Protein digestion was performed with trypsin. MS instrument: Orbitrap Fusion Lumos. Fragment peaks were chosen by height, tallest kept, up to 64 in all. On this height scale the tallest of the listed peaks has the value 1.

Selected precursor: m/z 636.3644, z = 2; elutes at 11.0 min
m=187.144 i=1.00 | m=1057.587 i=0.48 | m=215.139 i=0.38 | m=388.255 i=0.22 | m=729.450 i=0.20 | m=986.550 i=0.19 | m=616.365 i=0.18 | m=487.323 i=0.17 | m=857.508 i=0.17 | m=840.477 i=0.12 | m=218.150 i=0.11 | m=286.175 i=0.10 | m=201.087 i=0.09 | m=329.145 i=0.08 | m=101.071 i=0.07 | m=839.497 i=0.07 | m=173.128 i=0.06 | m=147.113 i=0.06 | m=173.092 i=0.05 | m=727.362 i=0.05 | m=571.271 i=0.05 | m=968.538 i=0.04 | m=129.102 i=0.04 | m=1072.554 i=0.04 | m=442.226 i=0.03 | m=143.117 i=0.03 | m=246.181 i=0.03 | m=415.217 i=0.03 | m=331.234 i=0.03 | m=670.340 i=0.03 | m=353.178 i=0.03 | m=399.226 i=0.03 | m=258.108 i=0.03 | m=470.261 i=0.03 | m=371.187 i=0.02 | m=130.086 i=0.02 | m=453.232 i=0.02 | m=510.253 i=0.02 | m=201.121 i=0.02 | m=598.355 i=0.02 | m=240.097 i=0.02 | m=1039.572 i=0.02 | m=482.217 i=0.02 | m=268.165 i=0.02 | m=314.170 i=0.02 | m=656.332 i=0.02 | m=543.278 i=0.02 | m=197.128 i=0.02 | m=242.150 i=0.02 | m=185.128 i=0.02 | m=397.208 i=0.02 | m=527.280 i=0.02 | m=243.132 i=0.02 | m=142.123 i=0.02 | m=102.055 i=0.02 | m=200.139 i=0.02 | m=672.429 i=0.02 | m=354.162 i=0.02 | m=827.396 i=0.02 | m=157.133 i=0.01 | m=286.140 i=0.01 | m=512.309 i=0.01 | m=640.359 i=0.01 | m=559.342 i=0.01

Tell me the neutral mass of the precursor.
1270.714 Da. Working: subtract the proton mass 1.00728 from the m/z, then multiply by 2.

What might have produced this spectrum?
TLAEQLEVGIAK [99%]

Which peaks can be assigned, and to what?
187.144 a2, 1057.587 y10, 215.139 b2, 388.255 y4, 729.450 y7, 986.550 y9, 616.365 y6, 487.323 y5, 857.508 y8, 840.477 y8-NH3, 218.150 y2, 286.175 b3, 201.087 internal AE, 329.145 internal AEQ, 101.071 Q immonium, 839.497 y8-H2O, 147.113 y1, 173.092 internal AE-CO, 968.538 y9-H2O, 129.102 y1-H2O, 442.226 internal LAEQ, 415.217 b4, 331.234 y3, 399.226 internal LEVG, 258.108 internal EQ, 470.261 internal QLEV, 130.086 y1-NH3, 201.121 y2-NH3, 598.355 y6-H2O, 240.097 internal EQ-H2O, 1039.572 y10-H2O, 268.165 b3-H2O, 314.170 internal LAE, 543.278 b5, 197.128 b2-H2O, 242.150 internal QL, 185.128 internal LA, 397.208 b4-H2O, 243.132 internal LE, 102.055 E immonium, 200.139 y2-H2O, 157.133 internal LA-CO, 286.140 internal EVG

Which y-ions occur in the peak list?
y1, y2, y3, y4, y5, y6, y7, y8, y9 and y10.

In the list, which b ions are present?
b2, b3, b4 and b5.

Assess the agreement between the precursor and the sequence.
Since the calculated m/z is 636.3639, the error works out to +0.8 ppm.

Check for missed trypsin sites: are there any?
No missed sites.